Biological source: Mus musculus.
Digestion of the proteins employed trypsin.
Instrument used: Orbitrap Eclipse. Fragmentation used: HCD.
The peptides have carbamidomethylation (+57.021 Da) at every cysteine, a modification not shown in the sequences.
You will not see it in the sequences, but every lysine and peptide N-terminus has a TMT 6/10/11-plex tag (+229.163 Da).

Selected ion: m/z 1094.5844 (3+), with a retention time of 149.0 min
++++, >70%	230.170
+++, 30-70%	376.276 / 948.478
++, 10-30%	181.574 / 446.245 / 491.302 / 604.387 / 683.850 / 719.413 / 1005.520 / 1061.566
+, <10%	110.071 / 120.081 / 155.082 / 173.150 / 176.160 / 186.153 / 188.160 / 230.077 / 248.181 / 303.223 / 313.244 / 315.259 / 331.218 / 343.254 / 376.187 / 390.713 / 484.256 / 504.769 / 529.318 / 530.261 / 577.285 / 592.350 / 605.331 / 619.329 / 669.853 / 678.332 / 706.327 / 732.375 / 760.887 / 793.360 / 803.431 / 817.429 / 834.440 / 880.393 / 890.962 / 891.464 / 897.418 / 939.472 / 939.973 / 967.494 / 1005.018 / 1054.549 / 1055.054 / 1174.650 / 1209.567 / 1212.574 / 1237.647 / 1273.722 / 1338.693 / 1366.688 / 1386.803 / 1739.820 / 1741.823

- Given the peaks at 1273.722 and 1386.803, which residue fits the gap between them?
  The difference is 113.081, which corresponds to leucine or isoleucine (L/I), residue mass 113.084.

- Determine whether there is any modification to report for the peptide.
  No, none to report.

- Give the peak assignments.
  376.28: y1; 491.30: y2; 604.39: y3; 719.41: y4; 834.44: y5; 948.48: y6; 1061.57: y7; 1174.65: y8; 1273.72: y9; 1386.80: y10; 331.22: b1; 446.25: b2; 577.29: b3; 706.33: b4; 793.36: b5; 880.39: b6; 1237.65: b7; 619.33: b7++; 1366.69: b8; 683.85: b8++; 732.38: b9++; 760.89: b10++; 817.43: b11++; 890.96: b12++; 1005.02: b14++; 1054.55: b15++; 939.47: b13-H2O++; 303.22: a1; 678.33: a4; 1338.69: a8; 155.08: int(PG); 230.08: int(ND); 376.19: int(LFD); 530.26: int(PGLFD); 120.08: F immonium; 230.17: tag ion; 891.46: b12++ isotope; 939.97: b13-H2O++ isotope; 1005.52: b14++ isotope; 1055.05: b15++ isotope

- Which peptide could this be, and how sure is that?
  1. TDMESSKEPGLFDLVIINDDLDK [confident]

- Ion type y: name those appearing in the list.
  y1, y2, y3, y4, y5, y6, y7, y8, y9 and y10.

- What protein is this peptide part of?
  Guanylate kinase (Guk1, Q64520), residues 154 to 176.

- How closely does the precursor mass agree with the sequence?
  With a calculated m/z of 1094.5858, the error comes to -1.3 ppm.

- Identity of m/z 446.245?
  m/z 446.245 is identified as b2, representing the first 2 residues (TD), charge 1+.